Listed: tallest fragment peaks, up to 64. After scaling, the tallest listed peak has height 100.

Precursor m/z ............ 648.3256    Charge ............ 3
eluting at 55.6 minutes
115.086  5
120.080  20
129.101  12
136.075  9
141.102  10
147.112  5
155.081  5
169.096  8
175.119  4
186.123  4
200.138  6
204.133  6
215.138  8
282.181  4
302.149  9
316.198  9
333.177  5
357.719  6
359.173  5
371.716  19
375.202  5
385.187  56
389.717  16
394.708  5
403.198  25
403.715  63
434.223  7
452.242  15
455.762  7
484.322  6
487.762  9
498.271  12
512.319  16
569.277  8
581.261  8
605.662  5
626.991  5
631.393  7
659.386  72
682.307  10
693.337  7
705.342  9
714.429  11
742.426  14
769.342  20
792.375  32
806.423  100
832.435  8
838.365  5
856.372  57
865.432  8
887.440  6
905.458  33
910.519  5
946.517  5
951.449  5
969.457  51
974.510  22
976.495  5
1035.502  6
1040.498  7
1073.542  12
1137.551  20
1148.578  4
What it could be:
#1 IREIFM[Oxidation]PALSSTM[Oxidation]TEGK | 99%
PTMs: oxidation on M6 and oxidation on M13; Elemental formula: C83H139N21O28S2; Theoretical neutral mass: 1941.9540 Da; Precursor mass error: +0.5 ppm; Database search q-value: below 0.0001; Neutral mass: 1941.955 Da; Order taken from the database: I1-I4
Annotation: 147.112 [y1+]; 204.133 [y2+]; 333.177 [y3+]; 434.223 [y4+]; 581.261 [y5+]; 682.307 [y6+]; 769.342 [y7+]; 856.372 [y8+]; 969.457 [y9+]; 1040.498 [y10+]; 1137.551 [y11+]; 569.277 [y11++]; 512.319 [b4+]; 659.386 [b5+]; 806.423 [b6+]; 403.715 [b6++]; 452.242 [b7++]; 974.510 [b8+]; 487.762 [b8++]; 129.101 [y1-H2O+]; 186.123 [y2-H2O+]; 705.342 [y7-CH4SO+]; 792.375 [y8-CH4SO+]; 838.365 [y8-H2O+]; 905.458 [y9-CH4SO+]; 951.449 [y9-H2O+]; 976.495 [y10-CH4SO+]; 1073.542 [y11-CH4SO+]; 742.426 [b6-CH4SO+]; 394.708 [b6-H2O++]; 910.519 [b8-CH4SO+]; 484.322 [a4+]; 631.393 [a5+]; 946.517 [a8+]; 626.991 [parent-CH4SO+++]; 141.102 [int PA-CO]; 169.096 [int PA]; 282.181 [int PAL]; 120.080 [imm(F)]

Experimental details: Origin (species): Lathyrus oleraceus. Sample conditions: material: chloroplast membrane fraction; extract: sucrose gradient membrane fraction, in-gel tryptic digest. The digesting enzyme was trypsin. Instrument = Orbitrap Eclipse.